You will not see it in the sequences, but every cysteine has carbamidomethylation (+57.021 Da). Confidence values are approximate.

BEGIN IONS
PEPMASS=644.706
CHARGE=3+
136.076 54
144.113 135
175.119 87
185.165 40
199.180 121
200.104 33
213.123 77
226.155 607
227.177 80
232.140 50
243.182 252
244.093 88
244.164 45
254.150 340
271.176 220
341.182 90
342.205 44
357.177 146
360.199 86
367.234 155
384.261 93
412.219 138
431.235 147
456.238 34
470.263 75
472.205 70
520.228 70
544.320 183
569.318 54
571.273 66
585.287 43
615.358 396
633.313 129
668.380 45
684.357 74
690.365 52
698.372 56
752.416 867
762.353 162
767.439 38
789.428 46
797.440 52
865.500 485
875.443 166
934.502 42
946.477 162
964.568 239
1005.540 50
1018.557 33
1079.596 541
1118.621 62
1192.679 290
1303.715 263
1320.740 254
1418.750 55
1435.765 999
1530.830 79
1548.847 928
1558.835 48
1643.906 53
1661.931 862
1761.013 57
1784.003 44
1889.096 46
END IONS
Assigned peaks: 1435.765 y13; 1548.847 y14; 752.416 y7; 1661.931 y15; 1079.596 y10; 865.500 y8; 615.358 y6; 254.150 b2-NH3; 1192.679 y11; 1303.715 y12-NH3; 1320.740 y12; 243.182 a2; 964.568 y9; 271.176 b2; 544.320 y5; 367.234 b3-NH3; 431.235 y4; 357.177 int. LDQ; 144.113 a1; 199.180 int. IL-CO; 384.261 b3; 244.093 int. DQ; 175.119 y1; 360.199 y3; 227.177 int. IL; 1530.830 y14-H2O; 470.263 int. ILDQ; 472.205 int. DQLD; 1761.013 y16; 1418.750 y13-NH3; 232.140 y2; 342.205 int. ILD; 200.104 int. AQ
Suggested sequence: K[Carbamyl]VILDQLDVIHALAQGR (prob. 0.90)
Modifications: carbamylation on K1
Chemical formula: C85H146N26O25
Cleavages seen: 16 of 16
Neutral mass: 1931.096 Da

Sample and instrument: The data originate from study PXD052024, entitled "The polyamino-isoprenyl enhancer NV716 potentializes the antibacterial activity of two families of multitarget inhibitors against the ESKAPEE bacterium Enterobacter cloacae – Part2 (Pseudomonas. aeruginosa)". Sampled organism(s): Pseudomonas aeruginosa BWHPSA046. Target proteins of the cyclophostin/cyclipostin analog inhibitor probe CyC32yne were captured from a total lysate of Pseudomonas aeruginosa PAO1 by click-chemistry activity-based protein profiling. Probe-treated lysate was compared with a DMSO control lysate by label-free proteomics. Recorded for this sample: strain: PAO1; material: total cell lysate; extract: streptavidin enrichment of desthiobiotin-clicked proteins. For digestion, trypsin was used. These spectra were measured on Q Exactive Plus. Fragment m/z values are singly charged equivalents where a charge could be assigned, and as recorded otherwise.